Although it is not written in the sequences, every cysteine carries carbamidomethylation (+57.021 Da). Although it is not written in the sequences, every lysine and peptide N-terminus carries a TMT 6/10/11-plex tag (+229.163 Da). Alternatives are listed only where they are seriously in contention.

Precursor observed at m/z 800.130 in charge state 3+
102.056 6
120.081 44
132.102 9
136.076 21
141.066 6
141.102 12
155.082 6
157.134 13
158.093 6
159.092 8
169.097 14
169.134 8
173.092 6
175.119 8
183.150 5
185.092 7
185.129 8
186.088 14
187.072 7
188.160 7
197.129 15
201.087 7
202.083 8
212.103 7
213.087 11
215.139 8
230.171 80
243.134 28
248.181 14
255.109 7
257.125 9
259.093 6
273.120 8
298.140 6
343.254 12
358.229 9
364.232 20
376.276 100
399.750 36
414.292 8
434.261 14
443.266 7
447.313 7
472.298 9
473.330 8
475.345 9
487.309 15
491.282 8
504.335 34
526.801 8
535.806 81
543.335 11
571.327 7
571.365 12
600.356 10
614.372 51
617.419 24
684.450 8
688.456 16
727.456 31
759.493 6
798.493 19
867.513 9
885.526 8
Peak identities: 376.276 = y1, 504.335 = y2, 617.419 = y3, 688.456 = y4, 759.493 = y5, 343.254 = b1, 472.298 = b2, 543.335 = b3, 614.372 = b4, 727.456 = b5, 798.493 = b6, 885.526 = b7, 487.309 = y2-NH3, 867.513 = b7-H2O, 255.109 = int. ASN-H2O, 257.125 = int. NAA, 273.120 = int. ASN, 102.056 = imm(E), 230.171 = cleaved tag
Call: LEAALASNAALEAANAALQK
Assignment confidence: almost certain
Mods: only the fixed ones
Monoisotopic mass: 2397.3633 Da
Bond coverage: 12 of 19
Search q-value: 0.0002
Neutral mass: 2397.368 Da
Residues the ladder does not order: N8-N15

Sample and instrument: The sample is from Emiliania huxleyi. Cells sonicated in SDS buffer, FASP/on-filter tryptic digest, TMT labelling, C18 desalting; nanoLC (EASY-nLC 1000, C18, 4 h gradient) on Q Exactive HF. Digested with trypsin. Mass spectrometer: Q Exactive HF. Fragmentation method: HCD.